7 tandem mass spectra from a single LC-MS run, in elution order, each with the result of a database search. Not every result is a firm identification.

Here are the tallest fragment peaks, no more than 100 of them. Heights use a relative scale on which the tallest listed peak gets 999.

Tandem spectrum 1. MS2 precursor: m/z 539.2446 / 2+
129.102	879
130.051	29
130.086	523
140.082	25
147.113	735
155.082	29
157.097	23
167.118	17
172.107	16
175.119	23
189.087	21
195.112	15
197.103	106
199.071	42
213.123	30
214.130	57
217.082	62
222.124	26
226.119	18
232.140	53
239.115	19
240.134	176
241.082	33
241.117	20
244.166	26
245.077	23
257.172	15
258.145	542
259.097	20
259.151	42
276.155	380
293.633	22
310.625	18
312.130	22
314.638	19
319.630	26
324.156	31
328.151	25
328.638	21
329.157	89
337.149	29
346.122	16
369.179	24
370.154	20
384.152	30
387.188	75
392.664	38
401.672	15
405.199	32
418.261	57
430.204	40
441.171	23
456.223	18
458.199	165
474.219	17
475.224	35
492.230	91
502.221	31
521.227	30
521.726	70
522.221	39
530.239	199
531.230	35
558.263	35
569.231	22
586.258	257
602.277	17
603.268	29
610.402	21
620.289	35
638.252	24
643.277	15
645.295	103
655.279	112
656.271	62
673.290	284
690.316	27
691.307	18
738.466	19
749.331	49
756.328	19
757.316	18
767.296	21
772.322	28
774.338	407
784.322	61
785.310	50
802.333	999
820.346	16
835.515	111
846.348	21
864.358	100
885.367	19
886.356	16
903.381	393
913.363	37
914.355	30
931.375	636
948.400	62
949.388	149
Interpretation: GRDEQSEEK
Conf.: 99%
Mods: none; Theoretical neutral mass: 1076.4734 Da; Backbone bonds with an ion: 7 of 8
Fragment annotation: 129.102 y1-H2O | 130.086 y1-NH3 | 147.113 y1 | 189.087 SE-CO internal | 197.103 b2-NH3 | 199.071 SE-H2O internal | 214.130 b2 | 217.082 SE internal | 245.077 DE internal | 258.145 y2-H2O | 276.155 y2 | 293.633 b5²⁺ | 312.130 b3-NH3 | 328.638 b6-NH3²⁺ | 329.157 b3 | 337.149 b6²⁺ | 346.122 SEE internal | 387.188 y3-H2O | 392.664 b7-H2O²⁺ | 401.672 b7²⁺ | 405.199 y3 | 430.204 a4 | 441.171 b4-NH3 | 458.199 b4 | 474.219 y4-H2O | 492.230 y4 | 502.221 y8-NH3²⁺ | 530.239 precursor-H2O²⁺ | 558.263 a5 | 569.231 b5-NH3 | 586.258 b5 | 602.277 y5-H2O | 603.268 y5-NH3 | 620.289 y5 | 645.295 a6 | 655.279 b6-H2O | 673.290 b6 | 749.331 y6 | 774.338 a7 | 784.322 b7-H2O | 785.310 b7-NH3 | 802.333 b7 | 846.348 y7-H2O | 864.358 y7 | 903.381 a8 | 913.363 b8-H2O | 914.355 b8-NH3 | 931.375 b8

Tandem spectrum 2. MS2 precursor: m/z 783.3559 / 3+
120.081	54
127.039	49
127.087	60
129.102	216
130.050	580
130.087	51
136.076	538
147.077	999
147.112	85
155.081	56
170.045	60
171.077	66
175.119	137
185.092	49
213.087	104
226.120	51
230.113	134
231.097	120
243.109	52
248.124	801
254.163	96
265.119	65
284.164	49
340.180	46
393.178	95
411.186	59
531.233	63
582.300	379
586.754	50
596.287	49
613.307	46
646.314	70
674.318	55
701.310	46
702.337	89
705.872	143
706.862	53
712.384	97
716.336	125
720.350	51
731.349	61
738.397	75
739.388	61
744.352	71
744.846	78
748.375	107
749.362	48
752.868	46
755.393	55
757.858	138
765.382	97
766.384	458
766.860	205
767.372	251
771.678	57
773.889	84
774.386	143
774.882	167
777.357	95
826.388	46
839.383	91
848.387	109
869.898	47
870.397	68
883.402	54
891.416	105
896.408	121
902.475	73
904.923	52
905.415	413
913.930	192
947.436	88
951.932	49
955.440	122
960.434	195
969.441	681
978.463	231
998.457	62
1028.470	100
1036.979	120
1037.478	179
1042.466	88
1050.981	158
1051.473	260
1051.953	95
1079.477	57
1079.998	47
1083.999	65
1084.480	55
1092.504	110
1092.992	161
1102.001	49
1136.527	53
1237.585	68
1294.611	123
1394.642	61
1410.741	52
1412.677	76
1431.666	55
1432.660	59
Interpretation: RPGAAEPSPDGTTGHTYNQYTQ
Conf.: 99%
Mods: none; Theoretical neutral mass: 2347.0465 Da; Backbone bonds with an ion: 15 of 21
Fragment annotation: 127.087 PG-CO internal | 130.050 y1-NH3 | 136.076 imm(Y) | 147.077 y1 | 155.081 PG internal | 185.092 PS internal | 213.087 PD internal | 226.120 PGA internal | 230.113 y2-H2O | 231.097 y2-NH3 | 243.109 NQ internal | 248.124 y2 | 254.163 b2 | 265.119 TY internal | 340.180 b7²⁺ | 393.178 y3-H2O | 411.186 y3 | 582.300 b6 | 716.336 b15²⁺ | 748.375 b8-H2O | 749.362 b8-NH3 | 757.858 b16-H2O²⁺ | 766.384 b8 | 766.860 b16²⁺ | 777.357 precursor-H2O³⁺ | 839.383 b17-H2O²⁺ | 848.387 b17²⁺ | 896.408 b18-H2O²⁺ | 905.415 b18²⁺ | 960.434 b19-H2O²⁺ | 969.441 b19²⁺ | 978.463 b10 | 1042.466 b20-NH3²⁺ | 1050.981 b20²⁺ | 1092.504 b21-H2O²⁺ | 1092.992 b21-NH3²⁺ | 1136.527 b12 | 1237.585 b13 | 1294.611 b14 | 1431.666 b15 | 1432.660 b15 iso1

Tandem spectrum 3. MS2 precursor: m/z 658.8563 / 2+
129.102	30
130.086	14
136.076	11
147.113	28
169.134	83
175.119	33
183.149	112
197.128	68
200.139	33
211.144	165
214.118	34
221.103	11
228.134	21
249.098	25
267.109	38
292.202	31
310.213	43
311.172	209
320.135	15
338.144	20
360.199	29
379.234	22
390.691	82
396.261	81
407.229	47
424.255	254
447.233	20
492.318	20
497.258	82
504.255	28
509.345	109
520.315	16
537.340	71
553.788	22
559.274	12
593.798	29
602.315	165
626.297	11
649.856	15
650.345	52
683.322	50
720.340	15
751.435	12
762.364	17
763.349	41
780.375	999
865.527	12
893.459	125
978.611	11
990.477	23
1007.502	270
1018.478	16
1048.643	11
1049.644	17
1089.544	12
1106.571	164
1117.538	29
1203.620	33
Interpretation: LPVNLPGEHGQR
Conf.: 50%
Also possible: IPVNLPGEHGQR (confidence 50%)
The sequence fits with Ile and with Leu.
Fragment annotation for the leading candidate: 169.134 PV-CO internal | 175.119 y1 | 183.149 a2 | 197.128 PV internal | 200.139 NL-CO internal | 211.144 b2 | 214.118 VN internal | 228.134 NL internal | 249.098 EH-H2O internal | 267.109 EH internal | 292.202 b3-H2O | 310.213 b3 | 311.172 PVN internal | 360.199 y3 | 390.691 y7²⁺ | 396.261 a4 | 407.229 b4-NH3 | 424.255 b4 | 447.233 y8²⁺ | 497.258 y4 | 504.255 y9²⁺ | 509.345 a5 | 520.315 b5-NH3 | 537.340 b5 | 553.788 y10²⁺ | 593.798 y11-NH3²⁺ | 602.315 y11²⁺ | 626.297 y5 | 649.856 precursor-H2O²⁺ | 650.345 precursor-NH3²⁺ | 683.322 y6 | 762.364 y7-H2O | 763.349 y7-NH3 | 780.375 y7 | 893.459 y8 | 990.477 y9-NH3 | 1007.502 y9 | 1089.544 y10-NH3 | 1106.571 y10 | 1203.620 y11

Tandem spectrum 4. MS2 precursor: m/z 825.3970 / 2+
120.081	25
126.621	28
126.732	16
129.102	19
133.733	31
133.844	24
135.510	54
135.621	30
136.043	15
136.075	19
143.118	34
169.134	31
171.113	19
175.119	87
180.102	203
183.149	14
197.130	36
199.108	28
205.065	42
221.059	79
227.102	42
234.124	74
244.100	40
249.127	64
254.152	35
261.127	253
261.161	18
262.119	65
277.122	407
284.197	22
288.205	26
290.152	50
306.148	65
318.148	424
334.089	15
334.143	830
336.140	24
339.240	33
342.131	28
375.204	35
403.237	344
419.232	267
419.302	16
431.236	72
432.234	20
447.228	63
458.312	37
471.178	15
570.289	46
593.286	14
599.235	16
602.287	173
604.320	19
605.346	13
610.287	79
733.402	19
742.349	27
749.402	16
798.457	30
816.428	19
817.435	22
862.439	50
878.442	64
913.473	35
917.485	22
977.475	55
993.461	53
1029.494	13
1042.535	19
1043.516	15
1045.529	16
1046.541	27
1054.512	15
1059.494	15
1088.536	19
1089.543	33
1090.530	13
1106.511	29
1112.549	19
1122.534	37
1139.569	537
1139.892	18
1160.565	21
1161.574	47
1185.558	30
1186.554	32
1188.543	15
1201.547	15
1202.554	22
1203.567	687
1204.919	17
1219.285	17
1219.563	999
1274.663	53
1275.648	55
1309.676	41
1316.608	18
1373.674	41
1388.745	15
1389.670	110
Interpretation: IM[Dioxidation]GIPEDEQM[Oxidation]GLLR
Conf.: 85%
Mods: dioxidation on M2 and oxidation on M10; Theoretical neutral mass: 1648.7800 Da; Backbone bonds with an ion: 11 of 13
Fragment annotation: 175.119 y1 | 249.127 a2 | 277.122 b2 | 284.197 GLL internal | 288.205 y2 | 306.148 a3 | 318.148 M[Oxidation]GL internal | 334.143 b3 | 342.131 PED internal | 419.232 a4 | 447.228 b4 | 458.312 y4 | 570.289 y10-CH4SO²⁺ | 593.286 y10-H2O²⁺ | 599.235 PEDEQ internal | 602.287 y10²⁺ | 605.346 y5 | 733.402 y6 | 862.439 y7 | 913.473 y8-CH4SO | 977.475 y8 | 1106.511 y9 | 1139.569 y10-CH4SO | 1185.558 y10-H2O | 1186.554 y10-H2O iso1 | 1203.567 y10 | 1309.676 y12-CH4SO | 1373.674 y12

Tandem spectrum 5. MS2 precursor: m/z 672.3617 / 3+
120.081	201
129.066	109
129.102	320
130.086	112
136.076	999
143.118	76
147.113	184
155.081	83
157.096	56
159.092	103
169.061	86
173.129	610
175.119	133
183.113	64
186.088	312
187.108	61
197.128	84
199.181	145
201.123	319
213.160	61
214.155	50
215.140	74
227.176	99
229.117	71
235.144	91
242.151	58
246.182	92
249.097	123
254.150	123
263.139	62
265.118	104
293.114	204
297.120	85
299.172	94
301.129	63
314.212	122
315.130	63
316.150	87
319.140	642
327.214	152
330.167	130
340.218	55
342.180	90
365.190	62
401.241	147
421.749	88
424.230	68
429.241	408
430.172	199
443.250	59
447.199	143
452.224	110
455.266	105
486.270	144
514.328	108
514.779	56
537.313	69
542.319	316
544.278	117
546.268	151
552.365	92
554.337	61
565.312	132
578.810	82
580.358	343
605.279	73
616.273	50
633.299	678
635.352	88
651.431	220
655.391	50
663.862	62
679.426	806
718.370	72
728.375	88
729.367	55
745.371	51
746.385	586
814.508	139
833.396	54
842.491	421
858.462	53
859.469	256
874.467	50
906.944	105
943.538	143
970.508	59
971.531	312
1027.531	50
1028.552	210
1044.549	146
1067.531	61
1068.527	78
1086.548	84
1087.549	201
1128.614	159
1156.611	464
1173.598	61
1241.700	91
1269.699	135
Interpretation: GLRPGVVYEGQLISVQHY
Conf.: 99%
Mods: none; Theoretical neutral mass: 2014.0636 Da; Backbone bonds with an ion: 12 of 17
Fragment annotation: 129.102 GV-CO internal | 136.076 imm(Y) | 143.118 a2 | 155.081 PG internal | 157.096 GV internal | 173.129 IS-CO internal | 183.113 IS-H2O internal | 186.088 GQ internal | 187.108 SV internal | 199.181 LI-CO internal | 201.123 IS internal | 214.155 QL-CO internal | 227.176 LI internal | 235.144 VY-CO internal | 242.151 QL internal | 254.150 PGV internal | 263.139 VY internal | 265.118 YE-CO internal | 293.114 YE internal | 297.120 EGQ-H2O internal | 299.172 GQL internal | 301.129 y2-H2O | 315.130 EGQ internal | 319.140 y2 | 327.214 b3 | 340.218 b7²⁺ | 421.749 b8²⁺ | 430.172 y3-NH3 | 447.199 y3 | 452.224 SVQH internal | 486.270 b9²⁺ | 514.779 b10²⁺ | 546.268 y4 | 552.365 a6 | 578.810 b11²⁺ | 580.358 b6 | 616.273 y5-NH3 | 633.299 y5 | 635.352 b12²⁺ | 651.431 a7 | 679.426 b7 | 718.370 y12²⁺ | 728.375 y6-H2O | 746.385 y6 | 842.491 b8 | 859.469 y7 | 943.538 a9 | 970.508 y8-NH3 | 971.531 b9 | 1027.531 y9-NH3 | 1028.552 b10 | 1044.549 y9 | 1128.614 a11 | 1156.611 b11 | 1173.598 y10 | 1241.700 a12 | 1269.699 b12

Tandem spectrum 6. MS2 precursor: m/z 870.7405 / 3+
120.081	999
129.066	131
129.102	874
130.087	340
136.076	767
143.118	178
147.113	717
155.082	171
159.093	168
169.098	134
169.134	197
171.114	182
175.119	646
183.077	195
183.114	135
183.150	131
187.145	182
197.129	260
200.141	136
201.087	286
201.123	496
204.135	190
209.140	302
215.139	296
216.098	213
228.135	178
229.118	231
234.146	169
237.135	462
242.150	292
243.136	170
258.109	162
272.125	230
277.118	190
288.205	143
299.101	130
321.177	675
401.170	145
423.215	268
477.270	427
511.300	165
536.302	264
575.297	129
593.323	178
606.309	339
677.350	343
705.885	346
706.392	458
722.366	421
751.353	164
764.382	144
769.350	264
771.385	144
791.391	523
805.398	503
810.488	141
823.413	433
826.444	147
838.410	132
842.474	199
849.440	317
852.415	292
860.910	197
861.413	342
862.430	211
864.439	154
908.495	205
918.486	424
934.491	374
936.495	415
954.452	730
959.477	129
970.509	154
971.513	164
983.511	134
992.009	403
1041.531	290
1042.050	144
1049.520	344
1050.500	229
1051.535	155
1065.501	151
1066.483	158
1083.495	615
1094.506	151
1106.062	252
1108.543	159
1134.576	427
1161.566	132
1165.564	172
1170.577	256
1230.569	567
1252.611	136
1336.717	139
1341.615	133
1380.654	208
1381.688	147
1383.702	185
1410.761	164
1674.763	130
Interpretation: HVWLGETIN[Deamidated]GGSQFEYNAEGVSSK
Conf.: 98%
Mods: deamidation on N9; Theoretical neutral mass: 2609.2034 Da; Backbone bonds with an ion: 21 of 23
Fragment annotation: 120.081 imm(F) | 129.102 y1-H2O | 130.087 y1-NH3 | 136.076 imm(Y) | 143.118 LG-CO internal | 147.113 y1 | 159.093 imm(W) | 171.114 LG internal | 183.077 AE-H2O internal | 187.145 TI-CO internal | 197.129 TI-H2O internal | 201.087 AE internal | 201.123 IN[Deamidated]-CO internal | 209.140 a2 | 215.139 TI internal | 216.098 SQ internal | 229.118 IN[Deamidated] internal | 234.146 y2 | 237.135 b2 | 258.109 AEG internal | 277.118 FE internal | 321.177 y3 | 423.215 b3 | 477.270 y5 | 536.302 b4 | 593.323 b5 | 606.309 y6 | 677.350 y7 | 722.366 b6 | 791.391 y8 | 805.398 b7-H2O | 823.413 b7 | 908.495 a8 | 918.486 b8-H2O | 936.495 b8 | 954.452 y9 | 1051.535 b9 | 1065.501 y10-H2O | 1066.483 y10-NH3 | 1083.495 y10 | 1094.506 y21²⁺ | 1108.543 b10 | 1165.564 b11 | 1230.569 y11 | 1252.611 b12 | 1341.615 y12-NH3 | 1380.654 b13

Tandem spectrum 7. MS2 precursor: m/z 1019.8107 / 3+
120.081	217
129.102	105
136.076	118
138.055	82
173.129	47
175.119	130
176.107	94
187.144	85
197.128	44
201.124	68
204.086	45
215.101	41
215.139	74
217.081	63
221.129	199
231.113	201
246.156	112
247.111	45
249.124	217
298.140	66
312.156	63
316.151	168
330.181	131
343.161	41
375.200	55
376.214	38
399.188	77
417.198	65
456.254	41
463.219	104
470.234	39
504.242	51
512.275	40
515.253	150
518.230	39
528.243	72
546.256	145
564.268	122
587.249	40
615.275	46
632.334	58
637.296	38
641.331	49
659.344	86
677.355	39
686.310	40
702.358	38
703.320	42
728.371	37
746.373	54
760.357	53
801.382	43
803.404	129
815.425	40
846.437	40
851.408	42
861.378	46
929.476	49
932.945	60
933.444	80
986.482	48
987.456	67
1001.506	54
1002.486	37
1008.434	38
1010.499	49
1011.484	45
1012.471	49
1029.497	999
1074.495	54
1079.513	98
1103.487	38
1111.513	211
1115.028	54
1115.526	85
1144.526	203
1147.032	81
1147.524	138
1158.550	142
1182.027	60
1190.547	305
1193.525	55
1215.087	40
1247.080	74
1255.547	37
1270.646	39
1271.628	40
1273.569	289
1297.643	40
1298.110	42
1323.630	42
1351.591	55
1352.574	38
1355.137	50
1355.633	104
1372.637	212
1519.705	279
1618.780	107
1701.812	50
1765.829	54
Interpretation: FTVDTISAGQGDVM[Oxidation]VFVEDPEGNKEEAR as its M+1 isotope
Conf.: 99%
Mods: oxidation on M14; Theoretical neutral mass: 3055.4081 Da; Backbone bonds with an ion: 22 of 27
Fragment annotation: 120.081 imm(F) | 173.129 TV-CO internal | 175.119 y1 | 187.144 TI-CO internal | 197.128 TI-H2O internal | 201.124 TV internal | 215.101 VD internal | 215.139 TI internal | 217.081 DT internal | 221.129 a2 | 231.113 b2-H2O | 246.156 y2 | 247.111 VM[Oxidation] internal | 249.124 b2 | 298.140 TVD-H2O internal | 316.151 TVD internal | 330.181 b3-H2O | 375.200 y3 | 417.198 TVDT internal | 463.219 b4 | 504.242 y4 | 515.253 y9²⁺ | 546.256 b5-H2O | 564.268 b5 | 632.334 y5 | 637.296 y11²⁺ | 659.344 b6-H2O | 677.355 b6 | 728.371 y6-H2O | 746.373 y6 | 760.357 y13²⁺ | 801.382 y14-NH3²⁺ | 803.404 y7 | 932.945 y16²⁺ | 933.444 y16²⁺ iso1 | 1002.486 b10-H2O | 1011.484 y9-H2O | 1012.471 y9-NH3 | 1029.497 y9 | 1074.495 y19-NH3²⁺ | 1079.513 y20-CH4SO²⁺ | 1111.513 y20²⁺ | 1115.028 y21-CH4SO²⁺ | 1115.526 y21-CH4SO²⁺ iso1 | 1144.526 y10 | 1147.032 y21²⁺ | 1147.524 y21²⁺ iso1 | 1158.550 y22-CH4SO²⁺ | 1182.027 y22-NH3²⁺ | 1190.547 y22²⁺ | 1215.087 y23-CH4SO²⁺ | 1247.080 y23²⁺ | 1255.547 y11-H2O | 1273.569 y11 | 1355.137 y25²⁺ | 1355.633 y25²⁺ iso1 | 1372.637 y12 | 1519.705 y13 | 1618.780 y14 | 1701.812 y15-CH4SO | 1765.829 y15

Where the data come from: Single run from the rat cardiomyoblast cell line H9c2, labelled GA. The sample: strain: H9c2. Digested with trypsin. Which fragmentation method? HCD.